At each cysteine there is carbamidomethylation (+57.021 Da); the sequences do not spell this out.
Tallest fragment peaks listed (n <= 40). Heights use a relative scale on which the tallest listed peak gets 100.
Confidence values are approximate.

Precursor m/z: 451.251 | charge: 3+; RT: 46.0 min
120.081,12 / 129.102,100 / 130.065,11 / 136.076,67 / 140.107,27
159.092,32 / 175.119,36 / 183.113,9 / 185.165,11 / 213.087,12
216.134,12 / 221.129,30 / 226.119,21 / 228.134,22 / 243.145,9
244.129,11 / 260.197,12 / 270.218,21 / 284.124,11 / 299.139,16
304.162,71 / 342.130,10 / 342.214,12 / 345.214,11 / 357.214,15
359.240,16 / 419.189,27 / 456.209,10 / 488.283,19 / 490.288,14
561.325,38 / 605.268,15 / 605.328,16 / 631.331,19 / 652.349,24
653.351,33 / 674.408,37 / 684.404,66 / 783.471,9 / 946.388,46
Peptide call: YYNKVPVEK[+56.0262]R
Match probability: 90%
Molecular formula: C63H98N16O17
Explained intensity: 24%
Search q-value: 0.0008
Source protein: DNA topoisomerase 1 (TOP1, P11387)
Protein positions: 537-546
Precursor neutral mass: 1350.731 Da
Peaks accounted for:
136.076,immonium Y
175.119,y1
299.139,a2
342.214,y2-NH3
359.240,y2
488.283,y3
684.404,y5
783.471,y6

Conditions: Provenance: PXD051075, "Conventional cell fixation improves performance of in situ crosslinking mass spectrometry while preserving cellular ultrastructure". Species listed for the study: Escherichia coli and Homo sapiens. The sample: strain: A549; material: cells; treatment: 4% formaldehyde fixation; dose: 1 mM labeling reagent; time: 30 min labeling; medium: Ham's F-12K with 10% FBS. Protease used: trypsin. The fragmentation method was HCD, and the measurements were made on Orbitrap Eclipse.